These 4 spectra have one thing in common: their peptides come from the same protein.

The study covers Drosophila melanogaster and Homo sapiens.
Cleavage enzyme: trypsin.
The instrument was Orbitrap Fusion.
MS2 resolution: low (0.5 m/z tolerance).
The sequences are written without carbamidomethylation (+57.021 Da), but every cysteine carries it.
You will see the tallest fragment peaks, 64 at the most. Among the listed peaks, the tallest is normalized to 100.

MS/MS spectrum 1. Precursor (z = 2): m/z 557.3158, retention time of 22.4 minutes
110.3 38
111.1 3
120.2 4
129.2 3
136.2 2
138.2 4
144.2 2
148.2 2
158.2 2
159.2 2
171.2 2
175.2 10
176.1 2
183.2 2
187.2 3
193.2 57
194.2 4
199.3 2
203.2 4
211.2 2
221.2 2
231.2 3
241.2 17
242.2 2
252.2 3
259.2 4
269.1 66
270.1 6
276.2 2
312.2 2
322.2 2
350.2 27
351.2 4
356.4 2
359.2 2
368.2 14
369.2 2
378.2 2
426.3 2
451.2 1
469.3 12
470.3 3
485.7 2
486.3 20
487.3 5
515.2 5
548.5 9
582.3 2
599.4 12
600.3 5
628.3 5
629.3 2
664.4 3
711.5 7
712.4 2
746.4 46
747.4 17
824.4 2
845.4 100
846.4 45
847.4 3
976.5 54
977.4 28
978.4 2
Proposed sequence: HMVFLPLTR (0.99)
What each peak is: 120.2 = F immonium, 175.2 = y1, 241.2 = a2, 259.2 = y2-NH3, 269.1 = b2, 276.2 = y2, 350.2 = b3-H2O, 368.2 = b3, 369.2 = b3 13C, 469.3 = y4-NH3, 470.3 = y4-NH3 13C, 486.3 = y4, 515.2 = b4, 548.5 = p-H2O(2+), 599.4 = y5, 628.3 = b5, 629.3 = b5 13C, 746.4 = y6, 747.4 = y6 13C, 845.4 = y7, 846.4 = y7 13C, 976.5 = y8, 977.4 = y8 13C

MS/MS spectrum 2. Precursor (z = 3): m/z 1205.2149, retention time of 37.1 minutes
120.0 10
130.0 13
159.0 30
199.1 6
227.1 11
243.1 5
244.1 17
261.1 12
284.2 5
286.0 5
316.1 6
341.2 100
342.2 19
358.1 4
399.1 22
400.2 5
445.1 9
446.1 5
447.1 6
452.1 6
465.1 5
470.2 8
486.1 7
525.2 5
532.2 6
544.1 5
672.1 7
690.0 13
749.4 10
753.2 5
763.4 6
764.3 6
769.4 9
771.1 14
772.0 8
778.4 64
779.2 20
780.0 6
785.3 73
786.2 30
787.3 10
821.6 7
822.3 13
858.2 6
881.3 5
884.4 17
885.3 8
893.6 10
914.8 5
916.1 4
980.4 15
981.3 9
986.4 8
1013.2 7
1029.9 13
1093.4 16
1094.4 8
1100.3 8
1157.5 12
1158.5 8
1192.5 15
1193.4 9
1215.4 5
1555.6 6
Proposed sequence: IEDADVTHVLVEGFMEWSPEGDGSEVPSMEPPK (0.99)
What each peak is: 120.0 = F immonium, 130.0 = y1-NH3, 159.0 = W immonium, 227.1 = y2-NH3, 243.1 = b2, 244.1 = y2, 341.2 = y3, 358.1 = b3, 452.1 = y4-H2O, 470.2 = y4, 544.1 = b5, 690.0 = b13(2+), 763.4 = b14(2+), 778.4 = y15(2+), 785.3 = y7, 786.2 = y7 13C, 822.3 = y16(2+), 881.3 = b8, 884.4 = y8, 885.3 = y8 13C, 893.6 = b16(2+), 914.8 = y17(2+), 980.4 = b9, 981.3 = b9 13C, 986.4 = b17(2+), 1029.9 = b18(2+), 1093.4 = b10, 1094.4 = b10 13C, 1100.3 = y10, 1157.5 = y11, 1158.5 = y11 13C, 1192.5 = b11, 1193.4 = b11 13C, 1555.6 = y15

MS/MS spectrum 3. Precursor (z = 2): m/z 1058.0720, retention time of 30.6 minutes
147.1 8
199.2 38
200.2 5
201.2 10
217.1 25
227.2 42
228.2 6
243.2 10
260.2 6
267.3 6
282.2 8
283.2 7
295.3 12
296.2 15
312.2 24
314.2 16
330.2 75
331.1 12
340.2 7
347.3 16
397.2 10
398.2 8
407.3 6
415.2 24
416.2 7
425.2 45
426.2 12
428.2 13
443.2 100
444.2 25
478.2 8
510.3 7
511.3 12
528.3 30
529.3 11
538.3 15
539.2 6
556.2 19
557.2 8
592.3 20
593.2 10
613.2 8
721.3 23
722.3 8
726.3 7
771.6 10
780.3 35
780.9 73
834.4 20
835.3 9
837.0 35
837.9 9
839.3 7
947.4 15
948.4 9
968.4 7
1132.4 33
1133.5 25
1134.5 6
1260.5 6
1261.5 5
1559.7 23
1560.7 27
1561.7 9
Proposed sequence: ILSELPTTQGQLLENMSLK (0.99)
What each peak is: 147.1 = y1, 199.2 = a2, 227.2 = b2, 243.2 = y2-NH3, 260.2 = y2, 296.2 = b3-H2O, 314.2 = b3, 330.2 = y3-NH3, 347.3 = y3, 415.2 = a4, 425.2 = b4-H2O, 426.2 = b4-H2O 13C, 443.2 = b4, 444.2 = b4 13C, 478.2 = y4, 528.3 = a5, 538.3 = b5-H2O or y9(2+), 556.2 = b5, 557.2 = b5 13C, 592.3 = y5, 593.2 = y5 13C, 721.3 = y6, 722.3 = y6 13C, 726.3 = a7, 780.9 = y14(2+), 834.4 = y7, 835.3 = y7 13C, 837.0 = y15(2+), 947.4 = y8, 948.4 = y8 13C, 1132.4 = y10, 1133.5 = y10 13C, 1260.5 = y11, 1261.5 = y11 13C, 1559.7 = y14, 1560.7 = y14 13C

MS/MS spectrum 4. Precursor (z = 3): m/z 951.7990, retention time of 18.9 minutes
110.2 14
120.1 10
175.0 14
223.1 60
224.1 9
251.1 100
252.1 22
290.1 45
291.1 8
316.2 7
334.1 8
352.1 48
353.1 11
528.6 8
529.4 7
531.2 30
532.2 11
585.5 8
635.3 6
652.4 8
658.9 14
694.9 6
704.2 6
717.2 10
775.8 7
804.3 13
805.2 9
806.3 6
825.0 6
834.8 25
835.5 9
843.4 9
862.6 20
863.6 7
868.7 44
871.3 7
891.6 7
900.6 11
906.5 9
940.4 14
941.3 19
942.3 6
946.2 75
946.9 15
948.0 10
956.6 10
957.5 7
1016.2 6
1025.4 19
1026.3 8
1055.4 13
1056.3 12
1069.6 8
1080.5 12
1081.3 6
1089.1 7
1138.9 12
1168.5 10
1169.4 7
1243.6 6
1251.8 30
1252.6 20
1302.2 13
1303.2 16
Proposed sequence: HLTPEVQHNIFMHTINHSADNLER (0.99)
What each peak is: 120.1 = F immonium, 175.0 = y1, 223.1 = a2, 251.1 = b2, 290.1 = b5(2+), 334.1 = b3-H2O, 352.1 = b3, 353.1 = b3 13C, 528.6 = b9(2+) or y9(2+), 531.2 = y4, 532.2 = y4 13C, 585.5 = b10(2+), 635.3 = y11(2+), 658.9 = b11(2+), 694.9 = y12-H2O(2+), 717.2 = y6, 804.3 = y7, 868.7 = y22(3+), 941.3 = y8, 956.6 = y16(2+), 1025.4 = b17(2+) or y17(2+), 1055.4 = y9, 1089.1 = y18(2+), 1138.9 = y19(2+), 1168.5 = y10, 1251.8 = y21(2+), 1302.2 = y22(2+)

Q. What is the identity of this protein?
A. Integrator complex subunit 10 (IntS10, Q9VZM7, Drosophila melanogaster).

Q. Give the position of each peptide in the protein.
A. HLTPEVQHNIFMHTINHSADNLER (108-131), IEDADVTHVLVEGFMEWSPEGDGSEVPSMEPPK (289-321), ILSELPTTQGQLLENMSLK (425-443), HMVFLPLTR (447-455).

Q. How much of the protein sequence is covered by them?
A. Residue count: 85 covered of 631 total (13%).